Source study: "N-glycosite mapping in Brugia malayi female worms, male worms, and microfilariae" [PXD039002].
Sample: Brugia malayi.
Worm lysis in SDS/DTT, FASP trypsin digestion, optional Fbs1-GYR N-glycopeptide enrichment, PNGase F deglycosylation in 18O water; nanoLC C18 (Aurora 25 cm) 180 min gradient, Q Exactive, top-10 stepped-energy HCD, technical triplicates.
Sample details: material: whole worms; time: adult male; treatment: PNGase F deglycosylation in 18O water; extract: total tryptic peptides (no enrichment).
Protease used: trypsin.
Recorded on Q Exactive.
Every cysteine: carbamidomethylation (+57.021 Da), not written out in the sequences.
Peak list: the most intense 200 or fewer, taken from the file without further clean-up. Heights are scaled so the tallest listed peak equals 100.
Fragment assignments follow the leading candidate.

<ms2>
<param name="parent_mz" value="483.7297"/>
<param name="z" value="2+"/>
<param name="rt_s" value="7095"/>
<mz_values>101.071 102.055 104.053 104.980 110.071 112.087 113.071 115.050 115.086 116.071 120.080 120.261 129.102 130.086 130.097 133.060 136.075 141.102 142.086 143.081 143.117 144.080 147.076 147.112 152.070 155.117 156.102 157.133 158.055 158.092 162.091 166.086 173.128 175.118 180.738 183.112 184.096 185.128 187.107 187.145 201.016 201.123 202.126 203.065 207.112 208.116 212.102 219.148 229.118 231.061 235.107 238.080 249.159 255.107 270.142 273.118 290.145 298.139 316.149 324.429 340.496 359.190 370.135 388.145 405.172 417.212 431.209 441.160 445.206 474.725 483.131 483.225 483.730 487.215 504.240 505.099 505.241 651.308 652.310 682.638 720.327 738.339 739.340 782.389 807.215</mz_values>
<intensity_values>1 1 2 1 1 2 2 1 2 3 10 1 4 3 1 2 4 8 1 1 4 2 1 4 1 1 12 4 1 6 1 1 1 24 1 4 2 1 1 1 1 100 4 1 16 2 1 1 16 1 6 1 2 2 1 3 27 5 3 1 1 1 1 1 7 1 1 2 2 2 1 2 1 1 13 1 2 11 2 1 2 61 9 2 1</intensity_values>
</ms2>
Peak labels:
ion	m/z
y1 +R	175.118
y2 +D	290.145
y3 +D	405.172
y4 +V	504.240
y5 +F	651.308
y6 +S	738.339
b2 +DI	229.118
b3 +S	316.149
y1-NH3	158.092
y2-NH3	273.118
y3-NH3	388.145
y4-NH3	487.215
y6-H2O	720.327
y7-H2O^2+	417.212
b3-H2O	298.139
b4-H2O	445.206
a2	201.123
precursor-H2O^2+	474.725
precursor^2+	483.730
int DD-CO	203.065
int SF-CO	207.112
int DD	231.061
int SF	235.107
imm. R-NH3	112.087
imm. F	120.080
a2 13C	202.126
int SF-CO 13C	208.116
y4 13C	505.241
y5 13C	652.310
y6 13C	739.340
Best candidate: DISFVDDR (0.99)
Molecular formula: C41H63N11O16 | Calculated monoisotopic mass: 965.4454 Da | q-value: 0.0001 | Protein: non-specific serine/threonine protein kinase (bma-unc-22, A0A0K0JSP5) | Location: 4006-4013 | Organism: Brugia malayi